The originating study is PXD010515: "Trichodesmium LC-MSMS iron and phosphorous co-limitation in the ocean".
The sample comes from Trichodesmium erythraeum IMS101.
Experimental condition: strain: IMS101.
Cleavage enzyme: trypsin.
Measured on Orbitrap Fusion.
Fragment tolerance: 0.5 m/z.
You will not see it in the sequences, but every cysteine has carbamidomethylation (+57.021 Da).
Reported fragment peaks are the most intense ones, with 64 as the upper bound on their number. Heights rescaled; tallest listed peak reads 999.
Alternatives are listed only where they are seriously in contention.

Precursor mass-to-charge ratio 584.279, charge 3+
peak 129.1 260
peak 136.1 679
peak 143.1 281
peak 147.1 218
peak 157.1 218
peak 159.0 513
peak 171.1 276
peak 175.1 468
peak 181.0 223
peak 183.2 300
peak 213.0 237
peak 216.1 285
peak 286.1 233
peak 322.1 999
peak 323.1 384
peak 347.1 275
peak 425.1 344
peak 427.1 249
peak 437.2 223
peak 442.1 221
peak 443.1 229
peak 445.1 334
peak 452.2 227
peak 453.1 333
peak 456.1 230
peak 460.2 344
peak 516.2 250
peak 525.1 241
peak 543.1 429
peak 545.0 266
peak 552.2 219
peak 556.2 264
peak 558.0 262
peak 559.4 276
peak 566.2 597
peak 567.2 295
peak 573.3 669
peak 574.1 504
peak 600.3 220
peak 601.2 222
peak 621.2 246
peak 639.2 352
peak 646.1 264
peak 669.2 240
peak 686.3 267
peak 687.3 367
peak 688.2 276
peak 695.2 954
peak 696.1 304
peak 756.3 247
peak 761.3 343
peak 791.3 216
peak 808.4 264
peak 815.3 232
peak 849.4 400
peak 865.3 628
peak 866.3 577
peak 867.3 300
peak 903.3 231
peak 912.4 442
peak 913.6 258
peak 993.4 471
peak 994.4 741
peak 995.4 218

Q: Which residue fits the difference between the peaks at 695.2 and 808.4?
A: Subtraction gives 113.2, which matches the residue mass of leucine or isoleucine (L/I) (113.1).

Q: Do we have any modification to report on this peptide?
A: Modifications to report: none.

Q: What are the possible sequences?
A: SQASAELAGAGLEEDFR (99%)

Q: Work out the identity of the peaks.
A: 157.1 (y(1)-H2O) | 175.1 (y(1)) | 216.1 (b(2)) | 322.1 (y(2)) | 427.1 (b(5)-H2O) | 437.2 (y(3)) | 445.1 (b(5)) | 556.2 (b(6)-H2O) | 566.2 (y(4)) | 567.2 (y(4) M+1) | 669.2 (b(7)-H2O) | 687.3 (b(7)) | 695.2 (y(5)) | 696.1 (y(5) M+1) | 791.3 (y(6)-NH3) | 808.4 (y(6)) | 815.3 (b(9)) | 865.3 (y(7)) | 993.4 (y(9))